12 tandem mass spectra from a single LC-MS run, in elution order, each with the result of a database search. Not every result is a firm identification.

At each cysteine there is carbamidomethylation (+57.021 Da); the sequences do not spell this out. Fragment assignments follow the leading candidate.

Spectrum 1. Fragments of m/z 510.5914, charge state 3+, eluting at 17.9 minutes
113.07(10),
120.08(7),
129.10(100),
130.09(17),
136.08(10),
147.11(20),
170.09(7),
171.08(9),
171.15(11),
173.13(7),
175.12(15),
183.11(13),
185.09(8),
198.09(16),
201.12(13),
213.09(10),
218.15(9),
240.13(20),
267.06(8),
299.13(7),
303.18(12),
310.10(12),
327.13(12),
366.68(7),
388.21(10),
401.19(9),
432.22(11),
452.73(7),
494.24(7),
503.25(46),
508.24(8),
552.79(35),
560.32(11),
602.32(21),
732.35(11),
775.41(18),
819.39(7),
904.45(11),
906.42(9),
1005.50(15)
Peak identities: 113.07 a1 | 170.09 a2 | 173.13 internal-VT-CO | 175.12 y1 | 183.11 internal-VT-H2O | 198.09 b2 | 201.12 internal-VT | 299.13 a3 | 303.18 y2 | 310.10 b3-NH3 | 327.13 b3 | 388.21 y6^2 | 432.22 y3 | 452.73 y7^2 | 494.24 y8-H2O^2 | 503.25 y8^2 | 508.24 b5-NH3 | 552.79 y9^2 | 560.32 y4 | 602.32 y10^2 | 775.41 y6 | 904.45 y7 | 1005.50 y8
Proposed peptide: [Delta:H(2)C(2)]-NGEVVTESQKEQR, high, 85%

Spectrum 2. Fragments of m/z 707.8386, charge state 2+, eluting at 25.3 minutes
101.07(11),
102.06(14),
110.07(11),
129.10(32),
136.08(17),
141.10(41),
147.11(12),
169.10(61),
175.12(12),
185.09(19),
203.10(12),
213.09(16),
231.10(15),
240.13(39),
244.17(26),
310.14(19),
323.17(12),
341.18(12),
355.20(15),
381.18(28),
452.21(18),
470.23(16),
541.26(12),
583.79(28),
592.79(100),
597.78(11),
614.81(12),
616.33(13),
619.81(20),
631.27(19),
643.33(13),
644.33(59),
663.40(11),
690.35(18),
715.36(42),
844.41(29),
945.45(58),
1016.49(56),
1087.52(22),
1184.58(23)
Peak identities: 102.06 a1 | 129.10 y1-H2O | 141.10 internal-PA-CO | 147.11 y1 | 169.10 internal-PA | 203.10 a2 | 213.09 b2-H2O | 231.10 b2 | 240.13 internal-PAA | 244.17 y2 | 310.14 b3-H2O | 341.18 internal-TPAA | 381.18 b4-H2O | 452.21 b5-H2O | 470.23 b5 | 541.26 internal-PAATEA | 583.79 y12-H2O^2 | 592.79 y12^2 | 644.33 y6 | 715.36 y7 | 844.41 y8 | 945.45 y9 | 1016.49 y10 | 1087.52 y11 | 1184.58 y12
Proposed peptide: ETPAATEAPS[Formyl]STPK, very low, 35% or ETPAATEAPSS[Formyl]TPK, very low, 35% or ETPAATEAPSST[Formyl]PK, very low, 15%

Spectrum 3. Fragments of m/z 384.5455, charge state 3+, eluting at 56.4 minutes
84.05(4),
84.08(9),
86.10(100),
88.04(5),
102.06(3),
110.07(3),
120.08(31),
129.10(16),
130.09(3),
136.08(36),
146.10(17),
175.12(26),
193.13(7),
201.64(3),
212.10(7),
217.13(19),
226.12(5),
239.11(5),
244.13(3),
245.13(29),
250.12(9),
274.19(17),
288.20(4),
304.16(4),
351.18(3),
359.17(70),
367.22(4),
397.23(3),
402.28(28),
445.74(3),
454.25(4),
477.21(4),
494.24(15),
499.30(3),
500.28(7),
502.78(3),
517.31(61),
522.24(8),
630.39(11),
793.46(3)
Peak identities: 84.08 imm. K-NH3 | 86.10 imm. L/I | 88.04 imm. D | 120.08 imm. F | 136.08 imm. Y | 146.10 a1 | 175.12 y1 | 193.13 y3-NH3^2 | 201.64 y3^2 | 217.13 a2 | 244.13 internal-DK | 245.13 b2 | 274.19 y2 | 359.17 b3 | 397.23 y6^2 | 402.28 y3 | 445.74 y7-NH3^2 | 454.25 y7^2 | 494.24 a4 | 499.30 y4-H2O | 500.28 y4-NH3 | 517.31 y4 | 522.24 b4 | 630.39 y5 | 793.46 y6
Proposed peptide: [Delta:H(2)C(2)]-FANYIDKVR, moderate, 80%

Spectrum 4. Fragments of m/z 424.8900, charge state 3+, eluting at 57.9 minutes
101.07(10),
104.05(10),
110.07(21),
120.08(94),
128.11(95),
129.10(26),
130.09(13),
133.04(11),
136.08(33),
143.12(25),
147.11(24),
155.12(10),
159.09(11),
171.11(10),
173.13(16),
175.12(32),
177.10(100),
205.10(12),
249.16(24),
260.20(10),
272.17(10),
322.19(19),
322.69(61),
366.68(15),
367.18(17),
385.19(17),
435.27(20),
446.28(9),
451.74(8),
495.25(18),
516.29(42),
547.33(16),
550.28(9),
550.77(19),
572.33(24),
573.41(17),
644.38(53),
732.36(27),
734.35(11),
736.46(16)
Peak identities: 101.07 imm. Q | 110.07 imm. H | 120.08 imm. F | 128.11 a1 | 133.04 imm. C(cam) | 175.12 y1 | 322.19 y2 | 366.68 y5^2 | 435.27 y3 | 451.74 y7^2 | 495.25 y8^2 | 550.28 y9-H2O^2 | 550.77 y9-NH3^2 | 572.33 y4 | 732.36 y5
Proposed peptide: [Acetyl]-LQSGICHLFR, high, 90%

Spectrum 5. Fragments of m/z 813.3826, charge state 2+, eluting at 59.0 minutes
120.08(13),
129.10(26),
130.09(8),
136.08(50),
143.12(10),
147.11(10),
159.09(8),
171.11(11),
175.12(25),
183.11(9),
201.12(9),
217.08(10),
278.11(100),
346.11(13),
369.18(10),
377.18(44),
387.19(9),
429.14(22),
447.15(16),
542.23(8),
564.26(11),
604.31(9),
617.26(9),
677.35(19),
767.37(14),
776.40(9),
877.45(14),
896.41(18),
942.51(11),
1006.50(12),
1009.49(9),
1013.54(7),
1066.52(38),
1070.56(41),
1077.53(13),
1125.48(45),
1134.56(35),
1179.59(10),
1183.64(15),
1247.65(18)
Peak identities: 136.08 imm. Y | 175.12 y1 | 346.11 b3 | 387.19 internal-DTLG | 429.14 b4-H2O | 447.15 b4 | 542.23 b5-H2O | 604.31 y5 | 617.26 b6 | 767.37 y6 | 896.41 y7 | 1009.49 y8 | 1066.52 y9 | 1179.59 y10
Proposed peptide: [Formyl]-AMDTLGIEYGDKER, high, 85%

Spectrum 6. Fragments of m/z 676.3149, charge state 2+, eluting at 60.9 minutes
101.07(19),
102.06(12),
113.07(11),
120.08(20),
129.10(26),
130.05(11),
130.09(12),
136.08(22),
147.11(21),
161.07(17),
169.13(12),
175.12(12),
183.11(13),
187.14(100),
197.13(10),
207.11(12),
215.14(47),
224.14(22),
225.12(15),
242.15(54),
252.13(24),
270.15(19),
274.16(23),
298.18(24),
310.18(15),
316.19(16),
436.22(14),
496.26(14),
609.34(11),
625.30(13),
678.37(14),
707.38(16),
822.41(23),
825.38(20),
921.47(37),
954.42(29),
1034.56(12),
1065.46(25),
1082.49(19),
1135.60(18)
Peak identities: 101.07 imm. Q | 102.06 imm. E | 129.10 y1-H2O | 130.09 y1-NH3 | 136.08 imm. Y | 147.11 y1 | 242.15 a2 | 252.13 b2-H2O | 270.15 b2 | 310.18 y2 | 496.26 y3 | 625.30 y4 | 825.38 y6 | 954.42 y7 | 1065.46 y8-NH3 | 1082.49 y8
Proposed peptide: [Acetyl]-NLQEAEEWYK, moderate, 80%

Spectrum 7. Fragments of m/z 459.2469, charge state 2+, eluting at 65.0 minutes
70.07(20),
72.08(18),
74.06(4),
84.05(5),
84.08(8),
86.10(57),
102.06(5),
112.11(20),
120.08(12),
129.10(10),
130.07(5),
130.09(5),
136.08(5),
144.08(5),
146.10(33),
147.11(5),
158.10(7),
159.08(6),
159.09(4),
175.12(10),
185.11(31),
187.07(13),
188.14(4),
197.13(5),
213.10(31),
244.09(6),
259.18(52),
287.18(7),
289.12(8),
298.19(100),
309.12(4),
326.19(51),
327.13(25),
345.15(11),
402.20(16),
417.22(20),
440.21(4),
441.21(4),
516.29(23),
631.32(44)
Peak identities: 72.08 imm. V | 84.05 imm. Q-NH3 | 86.10 imm. L/I | 112.11 a1 | 120.08 imm. F | 175.12 y1 | 259.18 a2 | 287.18 b2 | 402.20 b3 | 417.22 y4 | 516.29 y5 | 631.32 y6
Proposed peptide: [Delta:H(2)C(2)]-LFDVGGQR, high, 85%

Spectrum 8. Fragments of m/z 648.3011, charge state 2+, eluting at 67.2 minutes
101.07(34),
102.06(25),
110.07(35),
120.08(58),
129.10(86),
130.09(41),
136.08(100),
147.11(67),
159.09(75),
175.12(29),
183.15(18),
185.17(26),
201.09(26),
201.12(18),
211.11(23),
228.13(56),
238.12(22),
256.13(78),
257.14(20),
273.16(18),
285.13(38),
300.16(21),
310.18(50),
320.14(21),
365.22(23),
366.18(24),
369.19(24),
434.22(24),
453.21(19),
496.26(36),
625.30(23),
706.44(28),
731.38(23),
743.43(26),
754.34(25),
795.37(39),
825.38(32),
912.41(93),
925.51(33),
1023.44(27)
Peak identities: 101.07 imm. Q | 102.06 imm. E | 129.10 y1-H2O | 130.09 y1-NH3 | 136.08 imm. Y | 147.11 y1 | 159.09 imm. W | 201.09 internal-AE | 228.13 a2 | 238.12 b2-H2O | 256.13 b2 | 310.18 y2 | 366.18 b3-H2O | 453.21 b4-H2O | 496.26 y3 | 625.30 y4 | 754.34 y5 | 825.38 y6 | 912.41 y7 | 1023.44 y8-NH3
Proposed peptide: [Formyl]-NLQSAEEWYK, high, 85%

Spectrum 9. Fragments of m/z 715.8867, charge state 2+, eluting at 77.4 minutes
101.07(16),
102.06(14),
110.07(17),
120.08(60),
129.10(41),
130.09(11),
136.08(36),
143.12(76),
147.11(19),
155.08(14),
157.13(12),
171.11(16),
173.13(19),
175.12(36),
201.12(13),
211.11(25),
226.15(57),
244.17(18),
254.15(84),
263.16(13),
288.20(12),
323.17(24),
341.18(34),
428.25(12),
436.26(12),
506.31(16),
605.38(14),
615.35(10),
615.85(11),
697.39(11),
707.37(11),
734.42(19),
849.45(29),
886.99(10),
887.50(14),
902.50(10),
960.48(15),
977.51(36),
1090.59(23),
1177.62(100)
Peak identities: 101.07 imm. Q | 102.06 imm. E | 120.08 imm. F | 143.12 internal-VA-CO | 171.11 internal-VA | 173.13 internal-SL-CO | 175.12 y1 | 201.12 internal-SL | 226.15 a2 | 254.15 b2 | 288.20 y2 | 323.17 b3-H2O | 341.18 b3 | 436.26 b4-H2O | 506.31 y4 | 605.38 y5 | 707.37 parent-NH3^2 | 734.42 y6 | 849.45 y7 | 960.48 y8-NH3 | 977.51 y8 | 1090.59 y9 | 1177.62 y10
Proposed peptide: [Delta:H(2)C(2)]-VQSLQDEVAFLR, high, 85%

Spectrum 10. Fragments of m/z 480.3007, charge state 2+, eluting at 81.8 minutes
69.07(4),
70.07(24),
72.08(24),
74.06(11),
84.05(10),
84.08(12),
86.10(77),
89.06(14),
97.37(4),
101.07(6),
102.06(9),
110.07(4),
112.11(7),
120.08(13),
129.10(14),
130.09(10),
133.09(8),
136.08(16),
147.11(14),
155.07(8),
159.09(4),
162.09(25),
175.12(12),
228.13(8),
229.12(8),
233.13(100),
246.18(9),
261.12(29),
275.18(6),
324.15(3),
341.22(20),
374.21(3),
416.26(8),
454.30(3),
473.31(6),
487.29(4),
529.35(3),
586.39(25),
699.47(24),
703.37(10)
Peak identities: 70.07 a1 | 72.08 imm. V | 84.08 imm. K-NH3 | 86.10 imm. L/I | 129.10 y1-H2O | 130.09 y1-NH3 | 136.08 imm. Y | 147.11 y1 | 228.13 internal-LN | 233.13 a2 | 246.18 y2 | 261.12 b2 | 341.22 internal-ILN | 374.21 b3 | 454.30 internal-ILNL | 473.31 y4 | 487.29 b4 | 586.39 y5 | 699.47 y6
Proposed peptide: [Delta:H(2)C(2)]-AYILNLVK, moderate, 80%

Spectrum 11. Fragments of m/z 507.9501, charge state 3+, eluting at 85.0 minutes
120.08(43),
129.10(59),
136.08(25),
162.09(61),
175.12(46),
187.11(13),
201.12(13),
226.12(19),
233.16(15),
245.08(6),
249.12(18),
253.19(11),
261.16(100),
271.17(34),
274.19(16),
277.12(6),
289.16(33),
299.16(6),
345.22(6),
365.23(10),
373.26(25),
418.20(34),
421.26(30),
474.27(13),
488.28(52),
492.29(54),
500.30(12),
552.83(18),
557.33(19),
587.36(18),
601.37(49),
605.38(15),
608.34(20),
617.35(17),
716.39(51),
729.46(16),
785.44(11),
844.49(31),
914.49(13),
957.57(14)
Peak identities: 120.08 imm. F | 136.08 imm. Y | 175.12 y1 | 249.12 internal-EF-CO | 261.16 a2 | 274.19 y2 | 277.12 internal-EF | 289.16 b2 | 365.23 y6^2 | 373.26 y3 | 418.20 b3 | 488.28 y4 | 552.83 y9^2 | 601.37 y5 | 608.34 y10-H2O^2 | 617.35 y10^2 | 729.46 y6 | 844.49 y7 | 957.57 y8
Proposed peptide: [Delta:H(2)C(2)]-VYEFLDKLDVVR, high, 85%

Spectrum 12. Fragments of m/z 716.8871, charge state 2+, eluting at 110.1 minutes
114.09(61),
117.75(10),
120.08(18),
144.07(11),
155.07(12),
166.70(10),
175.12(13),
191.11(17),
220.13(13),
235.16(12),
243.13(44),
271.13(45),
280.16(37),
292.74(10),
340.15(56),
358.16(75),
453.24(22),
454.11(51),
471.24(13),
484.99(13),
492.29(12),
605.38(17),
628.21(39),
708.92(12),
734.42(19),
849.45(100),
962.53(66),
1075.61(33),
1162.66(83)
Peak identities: 114.09 a1 | 120.08 imm. F | 175.12 y1 | 243.13 a2 | 271.13 b2 | 340.15 b3-H2O | 358.16 b3 | 453.24 b4-H2O | 471.24 b4 | 492.29 y4 | 605.38 y5 | 734.42 y6 | 849.45 y7 | 962.53 y8 | 1075.61 y9 | 1162.66 y10
Proposed peptide: [Acetyl]-VESLLDELAFVR, high, 85%

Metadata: Species in the dataset: Homo sapiens and Mus musculus. Recorded for this sample: strain: hiPSC-derived induced neurons; material: induced neurons; time: 3 weeks; extract: postsynaptic density fraction. The proteins underwent trypsin digestion. The peptide ions were fragmented by HCD; the mass spectrometer was Q Exactive.